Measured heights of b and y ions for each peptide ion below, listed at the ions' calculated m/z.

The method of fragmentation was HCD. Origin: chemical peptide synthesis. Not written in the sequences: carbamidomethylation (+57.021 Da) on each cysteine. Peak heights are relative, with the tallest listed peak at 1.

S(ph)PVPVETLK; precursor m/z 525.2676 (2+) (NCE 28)
147.113,0.03 <y1>
260.197,0.01 <y2>
265.058,0.02 <b2>
343.708,0.12 <y6++>
361.245,0.03 <y3>
364.127,0.20 <b3>
393.242,0.02 <y7++>
441.768,0.02 <y8++>
490.287,0.02 <y4>
589.356,0.01 <y5>
686.408,1.00 <y6>
785.477,0.07 <y7>

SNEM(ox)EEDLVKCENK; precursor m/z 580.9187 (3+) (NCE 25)
147.113,0.03 <y1>
202.082,0.29 <b2>
261.156,0.07 <y2>
331.125,0.06 <b3>
339.666,0.04 <y5++>
389.200,0.03 <y6++>
445.742,0.07 <y7++>
478.160,0.02 <b4>
503.255,0.07 <y8++>
550.229,0.09 <y4>
567.777,0.13 <y9++>
632.298,0.38 <y10++>
678.324,0.08 <y5>
705.816,0.52 <y11++>
770.337,1.00 <y12++>
777.392,0.03 <y6>
827.358,0.06 <y13++>
851.272,0.02 <b7>
890.476,0.02 <y7>
964.356,0.01 <b8>
1005.503,0.02 <y8>
1263.589,0.01 <y10>

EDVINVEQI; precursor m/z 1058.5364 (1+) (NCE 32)
132.102,0.04 <y1>
245.077,0.48 <b2>
260.160,0.18 <y2>
344.145,1.00 <b3>
389.203,0.09 <y3>
457.229,0.28 <b4>
571.272,0.34 <b5>
670.341,0.36 <b6>
799.383,0.09 <b7>

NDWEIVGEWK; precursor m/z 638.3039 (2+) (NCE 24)
147.113,0.09 <y1>
230.077,0.67 <b2>
333.192,0.30 <y2>
416.156,0.48 <b3>
462.235,0.06 <y3>
519.256,0.71 <y4>
523.769,0.26 <y8++>
545.199,0.42 <b4>
581.282,0.03 <y9++>
618.325,0.68 <y5>
658.283,0.20 <b5>
731.409,0.70 <y6>
757.352,0.09 <b6>
814.373,0.02 <b7>
860.451,1.00 <y7>
943.416,0.03 <b8>
1046.531,0.78 <y8>
1129.495,0.02 <b9>
1161.557,0.08 <y9>

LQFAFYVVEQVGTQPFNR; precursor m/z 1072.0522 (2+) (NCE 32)
175.119,0.20 <y1>
242.150,0.67 <b2>
289.162,0.09 <y2>
389.218,0.28 <b3>
460.255,0.16 <b4>
533.283,1.00 <y4>
607.324,0.09 <b5>
661.342,0.12 <y5>
762.389,0.20 <y6>
770.387,0.11 <b6>
819.411,0.90 <y7>
869.456,0.08 <b7>
918.479,0.35 <y8>
1046.538,0.36 <y9>
1175.580,0.82 <y10>
1274.649,0.83 <y11>
1373.717,0.61 <y12>
1536.781,0.56 <y13>
1683.849,0.32 <y14>
1754.886,0.18 <y15>
1901.954,0.09 <y16>

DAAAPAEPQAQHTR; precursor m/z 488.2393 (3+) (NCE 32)
175.119,0.04 <y1>
187.071,0.69 <b2>
258.108,0.69 <b3>
276.167,0.05 <y2>
329.146,0.09 <b4>
370.694,0.02 <y6++>
413.226,0.10 <y3>
419.220,0.48 <y7++>
483.741,0.06 <y8++>
519.260,0.07 <y9++>
541.284,0.08 <y4>
567.786,0.52 <y10++>
603.305,0.08 <y11++>
612.321,0.15 <y5>
740.380,0.06 <y6>
837.433,1.00 <y7>
966.475,0.12 <y8>
1037.512,0.12 <y9>
1134.565,0.01 <y10>

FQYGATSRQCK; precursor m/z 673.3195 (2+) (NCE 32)
147.113,0.03 <y1>
276.134,0.85 <b2>
307.143,0.04 <y2>
390.195,0.02 <y6++>
425.714,0.02 <y7++>
435.202,0.02 <y3>
439.198,0.06 <b3>
454.224,0.07 <y8++>
496.219,0.02 <b4>
535.756,0.39 <y9++>
567.256,0.01 <b5>
599.785,0.13 <y10++>
678.335,0.11 <y5>
779.383,0.23 <y6>
850.420,0.13 <y7>
907.441,0.60 <y8>
911.437,0.03 <b8>
1039.496,0.03 <b9>
1070.505,1.00 <y9>
1198.563,0.01 <y10>
1199.526,0.02 <b10>

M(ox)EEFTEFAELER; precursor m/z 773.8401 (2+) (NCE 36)
175.119,0.48 <y1>
277.085,0.61 <b2>
304.162,0.11 <y2>
406.128,0.68 <b3>
417.246,0.28 <y3>
546.288,0.20 <y4>
553.196,0.04 <b4>
617.325,0.39 <y5>
764.394,0.78 <y6>
893.436,0.54 <y7>
994.484,1.00 <y8>
1141.552,0.82 <y9>
1270.595,0.42 <y10>
1399.638,0.07 <y11>

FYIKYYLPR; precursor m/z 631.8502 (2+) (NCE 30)
175.119,0.08 <y1>
272.172,0.14 <y2>
311.139,0.79 <b2>
385.256,0.10 <y3>
420.242,0.23 <y6++>
424.223,0.07 <b3>
476.784,0.22 <y7++>
548.319,0.41 <y4>
552.318,0.02 <b4>
558.316,0.18 <y8++>
711.382,1.00 <y5>
715.381,0.06 <b5>
839.477,0.72 <y6>
878.445,0.02 <b6>
952.561,0.43 <y7>
991.529,0.02 <b7>
1115.625,0.03 <y8>

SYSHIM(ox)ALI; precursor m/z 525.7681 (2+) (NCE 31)
132.102,0.45 <y1>
245.186,0.19 <y2>
368.160,0.18 <b6++>
475.194,0.12 <b4>
588.278,0.27 <b5>
735.313,0.45 <b6>
806.350,1.00 <b7>
919.434,0.20 <b8>

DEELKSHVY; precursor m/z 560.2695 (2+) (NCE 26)
182.081,0.17 <y1>
245.077,0.48 <b2>
281.150,0.34 <y2>
373.713,0.03 <y6++>
374.119,0.41 <b3>
418.208,0.06 <y3>
420.198,1.00 <b7++>
438.235,0.17 <y7++>
469.733,0.94 <b8++>
487.203,0.09 <b4>
502.756,0.21 <y8++>
505.241,0.16 <y4>
615.298,0.02 <b5>
633.336,0.25 <y5>
702.330,0.03 <b6>
746.420,0.20 <y6>
839.389,0.57 <b7>
875.462,0.18 <y7>
938.458,0.07 <b8>

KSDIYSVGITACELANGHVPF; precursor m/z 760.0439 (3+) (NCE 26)
166.086,0.46 <y1>
263.139,1.00 <y2>
331.161,0.04 <b3>
362.207,0.08 <y3>
444.245,0.08 <b4>
532.785,0.23 <b10++>
556.288,0.12 <y5>
568.303,0.08 <b11++>
572.266,0.15 <y10++>
607.309,0.12 <b5>
648.319,0.08 <b12++>
658.309,0.08 <y12++>
670.331,0.19 <y6>
694.341,0.12 <b6>
712.840,0.12 <b13++>
741.368,0.38 <y7>
793.409,0.27 <b7>
850.430,0.35 <b8>
854.452,0.19 <y8>
958.962,0.27 <b18++>
963.515,0.38 <b9>
983.495,0.15 <y9>
1008.496,0.31 <b19++>
1064.562,0.19 <b10>
1135.599,0.19 <b11>
1143.525,0.12 <y10>
1214.562,0.08 <y11>

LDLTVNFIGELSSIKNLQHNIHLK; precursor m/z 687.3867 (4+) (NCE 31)
147.113,0.10 <y1>
229.118,0.48 <b2>
260.197,0.07 <y2>
342.202,0.11 <b3>
381.224,0.02 <y6++>
397.256,0.14 <y3>
443.250,0.11 <b4>
510.340,0.03 <y4>
511.295,0.02 <y13+++>
542.318,0.03 <b5>
548.990,0.02 <y14+++>
558.817,0.01 <y9++>
611.011,0.03 <y16+++>
622.865,0.06 <y10++>
624.383,0.08 <y5>
648.706,0.06 <y17+++>
656.361,0.05 <b6>
679.407,0.05 <y11++>
697.729,0.04 <y18+++>
722.923,0.06 <y12++>
735.743,0.04 <y19+++>
761.442,0.10 <y6>
766.439,0.22 <y13++>
768.766,0.02 <y20+++>
802.448,0.03 <y21+++>
803.430,0.05 <b7>
822.981,0.17 <y14++>
878.485,0.03 <y23+++>
887.502,0.09 <y15++>
889.500,0.05 <y7>
916.013,0.88 <y16++>
916.514,1.00 <b8>
972.555,0.38 <y17++>
973.535,0.26 <b9>
1002.584,0.03 <y8>
1046.089,0.14 <y18++>
1103.111,0.23 <y19++>
1116.627,0.07 <y9>
1152.645,0.04 <y20++>
1203.169,0.02 <y21++>
1244.722,0.05 <y10>
1357.806,0.01 <y11>
1531.870,0.02 <y13>

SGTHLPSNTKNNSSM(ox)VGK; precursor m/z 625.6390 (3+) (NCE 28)
147.113,0.07 <y1>
204.134,0.17 <y2>
303.203,0.05 <y3>
383.167,0.24 <b4>
448.217,0.03 <b9++>
490.745,0.06 <y9++>
496.251,0.50 <b5>
537.270,0.04 <y5>
569.286,0.07 <b11++>
598.290,0.14 <y11++>
624.302,0.12 <y6>
626.307,0.12 <b12++>
641.806,0.04 <y12++>
690.333,1.00 <y13++>
738.345,0.15 <y7>
746.875,0.34 <y14++>
786.857,0.05 <b15++>
794.379,0.10 <b8>
815.404,0.09 <y15++>
836.391,0.04 <b16++>
852.388,0.41 <y8>
895.427,0.12 <b9>
980.483,0.04 <y9>
1023.522,0.04 <b10>